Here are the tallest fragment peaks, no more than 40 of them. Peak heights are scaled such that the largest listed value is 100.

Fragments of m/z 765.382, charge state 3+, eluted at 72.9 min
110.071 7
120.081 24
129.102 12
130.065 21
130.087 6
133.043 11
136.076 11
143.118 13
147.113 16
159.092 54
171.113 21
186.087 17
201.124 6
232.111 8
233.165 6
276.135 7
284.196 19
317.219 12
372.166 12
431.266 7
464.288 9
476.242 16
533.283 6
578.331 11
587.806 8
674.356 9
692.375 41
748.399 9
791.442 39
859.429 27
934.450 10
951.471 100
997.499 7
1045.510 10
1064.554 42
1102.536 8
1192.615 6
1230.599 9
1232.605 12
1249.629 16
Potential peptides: {"VAIFQN(deam)GQWGQIC(cam)VNNFGLK": "probable"}
Elemental formula: C104H156N28O29S; Monoisotopic mass: 2293.1314 Da; Share of listed intensity explained: 87%; Bond coverage: 15 of 19; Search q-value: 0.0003; Neutral mass: 2293.124 Da; Order not shown by the fragments: V1-A2, Q5-N6, G7-Q8, G18-L19
Peak labels:
110.071 7 ?
120.081 24 imm. F
129.102 12 y1-H2O
130.065 21 ?
130.087 6 y1-NH3
133.043 11 imm. C(cam)
136.076 11 ?
143.118 13 a2
147.113 16 y1
159.092 54 imm. W
171.113 21 b2
186.087 17 internal GQ
201.124 6 ?
232.111 8 ?
233.165 6 ?
276.135 7 internal FQ
284.196 19 b3
317.219 12 y3
372.166 12 internal GQW
431.266 7 b4
464.288 9 y4
476.242 16 y8++
533.283 6 ?
578.331 11 y5
587.806 8 ?
674.356 9 b6
692.375 41 y6
748.399 9 ?
791.442 39 y7
859.429 27 b8
934.450 10 y8-NH3
951.471 100 y8
997.499 7 ?
1045.510 10 b9
1064.554 42 y9
1102.536 8 b10
1192.615 6 y10
1230.599 9 b11
1232.605 12 y11-NH3
1249.629 16 y11

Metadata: Sample organism: Scophthalmus maximus. Protein cleavage by trypsin. Setup: Q Exactive HF, HCD.